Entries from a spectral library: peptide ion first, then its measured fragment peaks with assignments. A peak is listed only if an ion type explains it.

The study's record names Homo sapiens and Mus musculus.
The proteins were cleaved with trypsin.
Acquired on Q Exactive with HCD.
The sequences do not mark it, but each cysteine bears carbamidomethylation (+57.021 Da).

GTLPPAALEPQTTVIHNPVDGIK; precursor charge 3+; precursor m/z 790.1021
240.13 4 internal-PAA
254.15 7 b3-H2O
317.22 12 y3
337.19 5 internal-PPAA
440.24 6 y8++
546.31 4 y10++
579.31 18 internal-PPAALE
628.36 19 y6
699.72 100 y20+++
742.41 14 y7
759.91 20 y14++
879.47 21 y8
880.98 5 y16++
952.02 6 y18++
992.55 7 y9
1000.54 19 y19++
1049.07 30 y20++
1518.84 14 y14
Estimated confidence: 99%